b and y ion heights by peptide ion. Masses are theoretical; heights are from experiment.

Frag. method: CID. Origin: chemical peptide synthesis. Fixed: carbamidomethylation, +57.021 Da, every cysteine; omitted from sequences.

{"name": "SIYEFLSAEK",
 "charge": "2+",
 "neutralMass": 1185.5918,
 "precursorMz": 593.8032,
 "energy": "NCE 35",
 "m_z": [201.12, 274.16, 276.16, 347.19, 347.69, 364.19, 412.21, 434.22, 493.23, 493.75, 547.31, 550.29, 640.30, 694.38, 753.38, 823.42, 840.41, 911.45, 986.48, 1040.49],
 "intensity": [20, 1, 5, 9, 3, 9, 3, 38, 13, 67, 20, 14, 9, 22, 14, 24, 6, 3, 100, 11],
 "ion": ["b2", "y5²⁺", "y2", "y3", "y6²⁺", "b3", "y7²⁺", "y4", "b4", "y8²⁺", "y5", "y9²⁺", "b5", "y6", "b6", "y7", "b7", "b8", "y8", "b9"]}

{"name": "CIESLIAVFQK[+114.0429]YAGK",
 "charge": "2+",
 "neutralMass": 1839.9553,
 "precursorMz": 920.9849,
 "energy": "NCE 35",
 "m_z": [274.12, 275.17, 403.16, 438.23, 478.25, 490.20, 527.79, 603.28, 619.85, 676.39, 680.37, 716.36, 719.91, 784.43, 787.40, 808.43, 847.93, 886.47, 955.50, 1033.54, 1054.57, 1125.61, 1161.60, 1238.69, 1351.77, 1403.74, 1438.81, 1566.80, 1567.85, 1637.84, 1694.86],
 "intensity": [2, 3, 13, 15, 3, 5, 1, 12, 1, 2, 21, 17, 2, 7, 20, 28, 1, 32, 100, 8, 54, 100, 4, 55, 8, 8, 11, 7, 10, 12, 2],
 "ion": ["b2", "y3", "b3", "y4", "y7²⁺", "b4", "y8²⁺", "b5", "y10²⁺", "y11²⁺", "y5", "b6", "y12²⁺", "y13²⁺", "b7", "y6", "b14²⁺", "b8", "y7", "b9", "y8", "y9", "b10", "y10", "y11", "b11", "y12", "b12", "y13", "b13", "b14"]}

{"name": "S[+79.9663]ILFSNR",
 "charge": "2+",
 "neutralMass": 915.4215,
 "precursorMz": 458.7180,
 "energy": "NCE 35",
 "m_z": [175.12, 281.09, 289.16, 318.68, 375.22, 376.19, 394.17, 523.26, 541.24, 628.27, 636.35],
 "intensity": [4, 18, 7, 7, 2, 67, 69, 100, 42, 2, 55],
 "ion": ["y1", "b2", "y2", "y5²⁺", "y6²⁺", "y3", "b3", "y4", "b4", "b5", "y5"]}

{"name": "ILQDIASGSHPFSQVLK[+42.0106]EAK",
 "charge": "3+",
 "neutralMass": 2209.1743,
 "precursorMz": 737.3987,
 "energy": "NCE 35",
 "m_z": [227.18, 355.23, 470.26, 517.30, 583.34, 594.83, 630.38, 654.38, 663.36, 706.88, 729.45, 778.91, 790.91, 798.44, 814.43, 847.45, 857.51, 870.97, 885.47, 928.48, 932.50, 944.54, 992.51, 997.02, 1022.53, 1032.54, 1049.05, 1188.66],
 "intensity": [3, 4, 6, 2, 10, 4, 3, 7, 9, 6, 3, 39, 2, 2, 85, 1, 1, 19, 3, 57, 1, 2, 100, 1, 2, 2, 9, 6],
 "ion": ["b2", "b3", "b4", "y4", "b5", "y10²⁺", "y5", "b6", "y11²⁺", "y12²⁺", "y6", "y14²⁺", "b15²⁺", "b8", "y15²⁺", "b16²⁺", "y7", "y16²⁺", "b9", "y17²⁺", "b17²⁺", "y8", "y18²⁺", "b18²⁺", "b10", "b19²⁺", "y19²⁺", "y10"]}

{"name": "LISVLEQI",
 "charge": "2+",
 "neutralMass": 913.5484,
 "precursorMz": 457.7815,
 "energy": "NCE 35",
 "m_z": [132.10, 227.18, 260.16, 314.21, 413.28, 601.36, 655.40, 688.39, 783.46, 801.47],
 "intensity": [3, 54, 21, 2, 7, 2, 53, 100, 28, 6],
 "ion": ["y1", "b2", "y2", "b3", "b4", "y5", "b6", "y6", "b7", "y7"]}